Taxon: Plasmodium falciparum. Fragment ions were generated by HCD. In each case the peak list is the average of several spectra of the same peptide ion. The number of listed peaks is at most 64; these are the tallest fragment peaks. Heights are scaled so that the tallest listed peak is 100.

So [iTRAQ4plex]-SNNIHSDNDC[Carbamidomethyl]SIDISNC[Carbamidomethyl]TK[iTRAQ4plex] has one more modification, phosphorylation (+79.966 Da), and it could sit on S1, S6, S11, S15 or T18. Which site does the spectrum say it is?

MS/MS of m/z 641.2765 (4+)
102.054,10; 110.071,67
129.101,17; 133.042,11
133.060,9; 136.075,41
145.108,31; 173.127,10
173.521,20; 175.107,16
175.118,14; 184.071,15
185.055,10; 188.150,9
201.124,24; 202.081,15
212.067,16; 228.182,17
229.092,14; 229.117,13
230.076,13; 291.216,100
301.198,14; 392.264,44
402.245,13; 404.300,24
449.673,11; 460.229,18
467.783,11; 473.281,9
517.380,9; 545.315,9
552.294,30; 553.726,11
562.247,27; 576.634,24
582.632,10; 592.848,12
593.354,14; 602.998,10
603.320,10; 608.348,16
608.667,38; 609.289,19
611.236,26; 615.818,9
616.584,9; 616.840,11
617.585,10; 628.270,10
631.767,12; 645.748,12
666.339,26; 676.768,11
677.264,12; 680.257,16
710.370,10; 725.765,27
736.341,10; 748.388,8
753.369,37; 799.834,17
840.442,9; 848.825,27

The modification must be on S6, not on S1, to fit b_3 at 460.229 and b_5 at 710.370. b_8++ at 553.726 and b_9++ at 611.236: consistent with S6, not with S11. Localization to S6 is in line with b_9++ at 611.236, y_5 at 753.369 and b_13++ at 848.825; localization to S15 is not. Modification site S6, peptide [iTRAQ4plex]-SNNIHS[Phospho]DNDC[Carbamidomethyl]SIDISNC[Carbamidomethyl]TK[iTRAQ4plex].

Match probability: 98%
Fragment assignments:
* 110.071 = imm H
* 133.042 = imm C(cam)
* 145.108 = tag ion
* 173.127 = int. SI-CO
* 184.071 = int. SN-H2O
* 201.124 = int. SI
* 202.081 = int. SN
* 229.092 = int. NN
* 229.117 = int. ID
* 230.076 = int. DN
* 291.216 = y_1
* 392.264 = y_2
* 460.229 = b_3
* 552.294 = y_3
* 553.726 = b_8++
* 562.247 = b_9-H3PO4++
* 611.236 = b_9++
* 666.339 = y_4
* 710.370 = b_5
* 725.765 = b_11-H2O++
* 736.341 = y_5-NH3
* 753.369 = y_5
* 799.834 = b_13-H3PO4++
* 848.825 = b_13++